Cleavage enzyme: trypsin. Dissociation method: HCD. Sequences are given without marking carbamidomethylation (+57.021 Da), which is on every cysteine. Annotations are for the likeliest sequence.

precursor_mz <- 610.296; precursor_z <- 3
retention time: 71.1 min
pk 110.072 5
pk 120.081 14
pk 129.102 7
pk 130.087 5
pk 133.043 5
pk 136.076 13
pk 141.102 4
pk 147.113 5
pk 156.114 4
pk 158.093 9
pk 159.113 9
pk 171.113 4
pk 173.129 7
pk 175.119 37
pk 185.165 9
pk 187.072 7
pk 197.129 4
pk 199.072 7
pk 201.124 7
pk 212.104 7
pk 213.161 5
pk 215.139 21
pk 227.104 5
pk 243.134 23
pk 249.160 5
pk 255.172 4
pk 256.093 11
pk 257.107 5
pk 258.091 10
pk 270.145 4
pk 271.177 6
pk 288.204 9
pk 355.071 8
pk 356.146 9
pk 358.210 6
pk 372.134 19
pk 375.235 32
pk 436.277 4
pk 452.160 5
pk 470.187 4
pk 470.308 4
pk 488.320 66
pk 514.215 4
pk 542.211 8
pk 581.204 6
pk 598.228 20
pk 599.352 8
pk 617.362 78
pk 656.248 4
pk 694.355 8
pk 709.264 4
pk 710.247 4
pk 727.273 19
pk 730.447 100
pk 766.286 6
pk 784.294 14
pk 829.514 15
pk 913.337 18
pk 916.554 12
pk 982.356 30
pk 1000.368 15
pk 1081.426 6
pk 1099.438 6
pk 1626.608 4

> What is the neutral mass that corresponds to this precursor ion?
It is 1827.866 Da, since (m/z − 1.00728) × 3 gives that value.

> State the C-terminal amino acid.
Arginine (R).

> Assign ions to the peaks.
y6+ = 730.447 | y5+ = 617.362 | y4+ = 488.320 | y1+ = 175.119 | y3+ = 375.235 | b9-H2O+ = 982.356 | internal LE = 243.134 | internal LE-CO = 215.139 | b5+ = 598.228 | b6+ = 727.273 | b3+ = 372.134 | b8+ = 913.337 | b9+ = 1000.368 | y7+ = 829.514 | b7+ = 784.294 | y8+ = 916.554 | b2+ = 258.091 | internal PEE = 356.146 | y2+ = 288.204 | internal VL-CO = 185.165 | y1-NH3+ = 158.093 | y5-H2O+ = 599.352 | internal PEEGE = 542.211 | internal PN = 212.104 | internal LS-CO = 173.129 | internal LS = 201.124 | internal EG = 187.072 | y3-NH3+ = 358.210 | b10+ = 1099.438 | b7-H2O+ = 766.286 | b5-NH3+ = 581.204 | y2-NH3+ = 271.177 | b10-H2O+ = 1081.426 | b4-NH3+ = 452.160 | internal PE = 227.104 | a1+ = 133.043 | internal VL = 213.161 | b6-NH3+ = 710.247 | b6-H2O+ = 709.264 | internal NPEE = 470.187 | y4-H2O+ = 470.308

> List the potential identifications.
CPNPEEGESVLELSLR
Posterior probability: 99%

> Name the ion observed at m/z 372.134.
The peak at m/z 372.134 belongs to b3+, i.e. the first 3 residues (CPN), charge 1+.

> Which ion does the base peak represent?
m/z 730.447 represents y6+, namely the last 6 residues (LELSLR), charge 1+.

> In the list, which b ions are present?
b2, b3, b5, b6, b7, b8, b9 and b10.